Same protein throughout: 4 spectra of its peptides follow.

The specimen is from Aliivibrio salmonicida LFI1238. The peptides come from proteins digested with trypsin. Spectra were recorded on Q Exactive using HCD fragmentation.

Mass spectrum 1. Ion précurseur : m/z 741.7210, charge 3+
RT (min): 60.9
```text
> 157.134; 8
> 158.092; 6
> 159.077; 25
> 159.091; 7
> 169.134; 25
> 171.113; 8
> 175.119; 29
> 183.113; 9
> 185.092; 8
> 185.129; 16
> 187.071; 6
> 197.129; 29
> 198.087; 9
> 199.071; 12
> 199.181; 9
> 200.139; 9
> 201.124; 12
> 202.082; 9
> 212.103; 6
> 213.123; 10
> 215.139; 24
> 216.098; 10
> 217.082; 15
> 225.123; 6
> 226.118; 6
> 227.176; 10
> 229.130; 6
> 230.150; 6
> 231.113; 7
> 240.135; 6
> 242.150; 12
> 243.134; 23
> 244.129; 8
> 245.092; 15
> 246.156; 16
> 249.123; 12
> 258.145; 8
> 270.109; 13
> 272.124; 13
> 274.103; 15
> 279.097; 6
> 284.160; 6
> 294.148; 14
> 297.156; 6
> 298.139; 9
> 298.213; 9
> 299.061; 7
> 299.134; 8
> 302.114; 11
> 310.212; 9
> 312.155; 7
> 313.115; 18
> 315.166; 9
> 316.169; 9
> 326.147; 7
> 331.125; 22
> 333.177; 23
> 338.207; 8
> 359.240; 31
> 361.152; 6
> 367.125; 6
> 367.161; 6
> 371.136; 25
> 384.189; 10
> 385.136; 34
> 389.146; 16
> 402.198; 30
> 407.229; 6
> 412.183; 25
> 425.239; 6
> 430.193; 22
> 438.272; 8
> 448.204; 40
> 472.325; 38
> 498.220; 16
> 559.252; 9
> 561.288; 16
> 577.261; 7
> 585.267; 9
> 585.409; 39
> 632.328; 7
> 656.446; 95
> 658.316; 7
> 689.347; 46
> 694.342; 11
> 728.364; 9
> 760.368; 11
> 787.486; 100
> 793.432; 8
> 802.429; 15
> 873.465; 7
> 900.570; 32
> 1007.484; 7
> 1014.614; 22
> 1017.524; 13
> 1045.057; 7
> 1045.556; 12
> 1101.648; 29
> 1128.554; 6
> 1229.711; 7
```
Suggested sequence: SADGVFTTGGTQSNLMALLLAR
Estimated confidence: secure, 99%
Ion assignments:
158.092: y1-17
159.077: b2
175.119: y1
198.087: TGG-18 internal
216.098: TGG internal
229.130: y2-17
246.156: y2
272.124: DGV internal
274.103: b3
297.156: SNL-18 internal
298.213: ALL internal
313.115: b4-18
315.166: SNL internal
316.169: LMA internal
331.125: b4
359.240: y3
402.198: a5
412.183: b5-18
430.193: b5
472.325: y4
559.252: b6-18
577.261: b6
585.409: y5
656.446: y6
787.486: y7
900.570: y8
1014.614: y9
1101.648: y10
1229.711: y11

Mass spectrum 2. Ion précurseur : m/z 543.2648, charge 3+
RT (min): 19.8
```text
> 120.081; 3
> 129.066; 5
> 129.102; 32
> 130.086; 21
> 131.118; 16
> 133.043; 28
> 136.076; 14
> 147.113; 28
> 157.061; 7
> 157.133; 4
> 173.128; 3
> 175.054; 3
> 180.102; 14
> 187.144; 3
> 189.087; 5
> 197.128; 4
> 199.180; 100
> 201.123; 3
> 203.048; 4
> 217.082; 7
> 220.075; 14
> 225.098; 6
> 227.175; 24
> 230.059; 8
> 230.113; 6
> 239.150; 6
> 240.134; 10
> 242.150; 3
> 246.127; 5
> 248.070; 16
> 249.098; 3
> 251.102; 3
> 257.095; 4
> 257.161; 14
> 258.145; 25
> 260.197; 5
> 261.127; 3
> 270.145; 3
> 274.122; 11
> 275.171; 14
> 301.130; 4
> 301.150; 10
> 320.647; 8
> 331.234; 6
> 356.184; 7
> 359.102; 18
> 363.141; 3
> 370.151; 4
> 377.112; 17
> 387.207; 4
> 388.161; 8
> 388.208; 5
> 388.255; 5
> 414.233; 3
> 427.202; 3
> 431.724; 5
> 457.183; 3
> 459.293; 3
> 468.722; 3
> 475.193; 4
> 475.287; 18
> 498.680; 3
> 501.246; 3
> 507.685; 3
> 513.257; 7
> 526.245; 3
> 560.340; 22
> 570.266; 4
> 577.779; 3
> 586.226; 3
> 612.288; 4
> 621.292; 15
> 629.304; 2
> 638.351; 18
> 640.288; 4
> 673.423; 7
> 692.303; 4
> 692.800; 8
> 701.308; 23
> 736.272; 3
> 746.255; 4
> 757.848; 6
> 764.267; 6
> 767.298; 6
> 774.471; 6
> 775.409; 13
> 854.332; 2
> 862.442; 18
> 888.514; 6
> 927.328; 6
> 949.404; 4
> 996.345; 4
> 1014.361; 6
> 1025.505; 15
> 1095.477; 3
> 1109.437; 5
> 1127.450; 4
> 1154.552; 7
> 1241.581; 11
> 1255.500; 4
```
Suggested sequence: ILC[Carbamidomethyl]SEYSHYSIQK
Estimated confidence: secure, 99%
Ion assignments:
129.102: y1-18
130.086: y1-17
133.043: Imm-C(cam)
136.076: Imm-Y
147.113: y1
173.128: SI-28 internal
189.087: SE-28 internal
199.180: a2
201.123: SI internal
217.082: SE internal
220.075: C[Carbamidomethyl]S-28 internal
225.098: SH internal
227.175: b2
230.059: C[Carbamidomethyl]S-18 internal
242.150: IQ internal
246.127: LC[Carbamidomethyl]-28 internal
248.070: C[Carbamidomethyl]S internal
251.102: YS internal
257.161: y2-18
258.145: y2-17
274.122: LC[Carbamidomethyl] internal
275.171: y2
301.130: HY internal
359.102: C[Carbamidomethyl]SE-18 internal
370.151: YSH-18 internal
377.112: C[Carbamidomethyl]SE internal
387.207: b3
388.161: YSH internal
388.208: y6^2
388.255: y3
431.724: y7^2
475.193: SHYS internal
475.287: y4
501.246: HYSI internal
513.257: y8^2
577.779: y9^2
612.288: y10-18^2
621.292: y10^2
638.351: y5
692.303: y11-18^2
692.800: y11-17^2
701.308: y11^2
757.848: y12^2
775.409: y6
862.442: y7
1025.505: y8
1154.552: y9
1241.581: y10
Apparently also in the isolation window: LM[Oxidation]QHNVNTITQALK, 3+, precursor 542.96. Ions: y2 260.197, b2 261.127, y3 331.234, y4 459.293, b4 526.245, y5 560.340, b5 640.288, y6 673.423, y7 774.471, y8 888.514

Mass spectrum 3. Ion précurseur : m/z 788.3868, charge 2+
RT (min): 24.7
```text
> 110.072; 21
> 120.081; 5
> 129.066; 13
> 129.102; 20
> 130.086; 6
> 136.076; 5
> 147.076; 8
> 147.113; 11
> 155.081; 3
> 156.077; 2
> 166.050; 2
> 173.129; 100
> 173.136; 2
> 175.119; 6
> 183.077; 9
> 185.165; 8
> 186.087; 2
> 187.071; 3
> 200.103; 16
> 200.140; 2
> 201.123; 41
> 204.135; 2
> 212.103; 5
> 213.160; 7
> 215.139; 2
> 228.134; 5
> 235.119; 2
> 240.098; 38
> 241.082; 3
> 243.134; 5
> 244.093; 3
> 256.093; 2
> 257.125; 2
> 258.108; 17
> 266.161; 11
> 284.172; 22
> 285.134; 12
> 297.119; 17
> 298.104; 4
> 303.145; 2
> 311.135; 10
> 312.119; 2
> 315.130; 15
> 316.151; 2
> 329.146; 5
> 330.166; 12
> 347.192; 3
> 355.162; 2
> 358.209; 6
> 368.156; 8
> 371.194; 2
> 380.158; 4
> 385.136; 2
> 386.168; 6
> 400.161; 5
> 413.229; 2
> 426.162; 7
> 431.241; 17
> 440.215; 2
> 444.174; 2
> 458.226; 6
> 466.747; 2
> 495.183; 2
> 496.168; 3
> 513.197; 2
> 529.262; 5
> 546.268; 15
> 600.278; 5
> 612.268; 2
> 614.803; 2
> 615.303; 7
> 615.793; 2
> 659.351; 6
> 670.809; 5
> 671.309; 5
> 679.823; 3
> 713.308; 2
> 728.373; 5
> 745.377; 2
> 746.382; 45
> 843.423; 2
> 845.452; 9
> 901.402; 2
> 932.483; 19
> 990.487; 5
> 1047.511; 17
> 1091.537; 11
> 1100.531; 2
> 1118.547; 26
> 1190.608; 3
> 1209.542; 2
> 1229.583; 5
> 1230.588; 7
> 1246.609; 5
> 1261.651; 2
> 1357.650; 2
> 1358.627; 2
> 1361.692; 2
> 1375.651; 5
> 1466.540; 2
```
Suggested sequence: SIEQADSVSIDFHK
Estimated confidence: secure, 99%
Ion assignments:
110.072: Imm-H
120.081: Imm-F
129.102: y1-18
130.086: y1-17
147.113: y1
173.129: a2
187.071: AD internal
200.103: QA internal
201.123: b2
215.139: IE-28 internal
240.098: EQ-18 internal
243.134: IE internal
258.108: EQ internal
266.161: y2-18
284.172: y2
285.134: FH internal
311.135: EQA-18 internal
315.130: QAD internal
316.151: SID internal
329.146: EQA internal
330.166: b3
371.194: IEQ internal
400.161: DFH internal
413.229: y3-18
431.241: y3
440.215: b4-18
444.174: EQAD internal
458.226: b4
466.747: y8^2
529.262: b5
546.268: y4
614.803: y11-18^2
659.351: y5
713.308: b7-18
728.373: y6-18
746.382: y6
845.452: y7
932.483: y8
1047.511: y9
1100.531: y10-18
1118.547: y10
1229.583: y11-17
1230.588: y11-17 M+1
1246.609: y11
1357.650: y12-18
1358.627: y12-17
1375.651: y12

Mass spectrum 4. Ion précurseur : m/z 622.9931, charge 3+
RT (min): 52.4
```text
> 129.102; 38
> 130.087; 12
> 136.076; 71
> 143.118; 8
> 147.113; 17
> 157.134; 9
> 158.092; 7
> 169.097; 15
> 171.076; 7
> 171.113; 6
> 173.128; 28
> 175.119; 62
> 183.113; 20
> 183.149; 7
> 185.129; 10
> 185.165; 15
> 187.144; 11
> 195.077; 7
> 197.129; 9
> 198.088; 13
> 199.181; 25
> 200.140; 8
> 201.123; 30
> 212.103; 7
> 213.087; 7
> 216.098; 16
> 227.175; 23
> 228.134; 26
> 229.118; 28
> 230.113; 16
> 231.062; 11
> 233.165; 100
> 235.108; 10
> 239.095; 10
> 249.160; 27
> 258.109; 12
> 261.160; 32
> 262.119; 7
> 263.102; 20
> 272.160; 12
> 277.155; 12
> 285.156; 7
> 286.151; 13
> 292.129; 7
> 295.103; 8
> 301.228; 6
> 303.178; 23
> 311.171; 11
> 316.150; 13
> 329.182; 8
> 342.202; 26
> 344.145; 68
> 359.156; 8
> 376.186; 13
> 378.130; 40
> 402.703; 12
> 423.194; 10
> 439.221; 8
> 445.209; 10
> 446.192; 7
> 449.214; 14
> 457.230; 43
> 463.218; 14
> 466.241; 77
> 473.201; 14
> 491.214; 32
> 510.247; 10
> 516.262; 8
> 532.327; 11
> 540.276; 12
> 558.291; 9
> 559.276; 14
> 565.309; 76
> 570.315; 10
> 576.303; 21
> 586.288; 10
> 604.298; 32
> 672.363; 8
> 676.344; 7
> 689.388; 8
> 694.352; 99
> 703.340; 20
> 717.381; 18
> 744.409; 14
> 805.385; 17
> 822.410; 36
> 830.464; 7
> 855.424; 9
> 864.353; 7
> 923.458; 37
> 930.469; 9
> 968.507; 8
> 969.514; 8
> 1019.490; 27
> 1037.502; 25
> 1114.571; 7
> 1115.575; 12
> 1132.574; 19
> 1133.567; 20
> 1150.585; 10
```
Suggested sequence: LFDDLILNTQEVYQR
Estimated confidence: secure, 99%
Ion assignments:
136.076: Imm-Y
158.092: y1-17
175.119: y1
198.088: NT-18 internal
199.181: LI-28 internal
200.140: LN-28 internal
201.123: DL-28 internal
212.103: TQ-18 internal
216.098: NT internal
227.175: LI internal
228.134: LN internal
229.118: DL internal
230.113: TQ internal
231.062: DD internal
233.165: a2
235.108: FD-28 internal
258.109: QE internal
261.160: b2
263.102: FD internal
286.151: y2-17
292.129: YQ internal
303.178: y2
311.171: LNT-18 internal
329.182: LNT internal
342.202: DLI internal
344.145: DDL internal
359.156: TQE internal
376.186: b3
378.130: FDD internal
402.703: y6-18^2
449.214: y3-17
457.230: DDLI internal
463.218: a4
466.241: y3
473.201: b4-18
491.214: b4
510.247: y8-18^2
565.309: y4
576.303: a5
586.288: b5-18
604.298: b5
676.344: y5-18
689.388: a6
694.352: y5
717.381: b6
805.385: y6-17
822.410: y6
830.464: b7
923.458: y7
1019.490: y8-18
1037.502: y8
1132.574: y9-18
1133.567: y9-17
1150.585: y9

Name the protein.
L-2,4-diaminobutyrate decarboxylase (VSAL_I0134, B6EP92).

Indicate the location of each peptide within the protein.
SADGVFTTGGTQSNLMALLLAR (160-181), ILCSEYSHYSIQK (205-217), SIEQADSVSIDFHK (313-326), LFDDLILNTQEVYQR (399-413).

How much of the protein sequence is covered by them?
12%, that is 64 of 515 residues.